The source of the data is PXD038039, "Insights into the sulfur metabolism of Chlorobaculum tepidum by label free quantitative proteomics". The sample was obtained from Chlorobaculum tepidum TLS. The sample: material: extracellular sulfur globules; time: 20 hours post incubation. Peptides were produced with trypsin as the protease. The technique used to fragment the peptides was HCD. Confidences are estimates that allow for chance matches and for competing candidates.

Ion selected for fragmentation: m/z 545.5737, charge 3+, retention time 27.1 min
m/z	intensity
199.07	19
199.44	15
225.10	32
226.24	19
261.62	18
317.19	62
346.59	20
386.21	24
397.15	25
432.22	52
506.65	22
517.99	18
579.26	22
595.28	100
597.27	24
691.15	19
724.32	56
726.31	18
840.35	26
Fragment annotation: 317.19 y3 | 432.22 y4 | 595.28 y5 | 724.32 y6 | 225.10 b2 | 397.15 b4 | 726.31 b7 | 840.35 b8 | 579.26 b6-H2O
Best candidate: SHGDLSENAEYDAAR (99%)
PTMs: none
Elemental formula: C66H99N21O28
Calculated monoisotopic mass: 1633.6968 Da
Mass error: +1.5 ppm
Explained intensity: 67%
Backbone bonds with an ion: 8 of 14
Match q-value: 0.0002
Species: Chlorobaculum tepidum